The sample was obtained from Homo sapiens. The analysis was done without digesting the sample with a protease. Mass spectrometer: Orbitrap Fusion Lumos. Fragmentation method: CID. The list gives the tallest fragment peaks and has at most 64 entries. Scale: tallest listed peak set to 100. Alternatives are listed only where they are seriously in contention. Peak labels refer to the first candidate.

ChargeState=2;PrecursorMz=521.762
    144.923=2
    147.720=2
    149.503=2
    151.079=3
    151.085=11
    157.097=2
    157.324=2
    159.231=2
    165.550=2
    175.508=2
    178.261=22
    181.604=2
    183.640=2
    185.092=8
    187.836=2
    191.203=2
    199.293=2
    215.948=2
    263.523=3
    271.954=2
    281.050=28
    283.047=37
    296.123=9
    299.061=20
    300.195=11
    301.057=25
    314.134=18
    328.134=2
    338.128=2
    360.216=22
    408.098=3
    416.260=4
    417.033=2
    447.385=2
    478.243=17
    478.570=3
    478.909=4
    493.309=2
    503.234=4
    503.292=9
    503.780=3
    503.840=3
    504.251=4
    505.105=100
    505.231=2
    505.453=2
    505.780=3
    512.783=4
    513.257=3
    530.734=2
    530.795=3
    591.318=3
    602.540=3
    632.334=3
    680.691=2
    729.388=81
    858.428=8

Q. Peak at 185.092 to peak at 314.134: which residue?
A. A gap of 129.042 fits glutamate (E), residue mass 129.043.

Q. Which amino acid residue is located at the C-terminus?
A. Residue: leucine or isoleucine (L/I).

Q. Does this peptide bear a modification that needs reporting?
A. No modification to report.

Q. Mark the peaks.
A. [(416.260, "y4"), (503.292, "y5"), (632.334, "y6"), (729.388, "y7"), (858.428, "y8"), (478.243, "y9(2+)"), (185.092, "b2"), (314.134, "b3"), (296.123, "b3-18"), (157.097, "a2")]

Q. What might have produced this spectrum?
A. SPEPESGRAL
Probability: 99%

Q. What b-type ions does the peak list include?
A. b2 and b3.

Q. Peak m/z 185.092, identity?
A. For m/z 185.092, the assignment is b2: the first 2 residues (SP), charge 1+.

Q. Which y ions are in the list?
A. y4, y5, y6, y7, y8 and y9.

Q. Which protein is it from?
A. Alpha-1B-glycoprotein (A1BG, P04217), residues 312 to 321.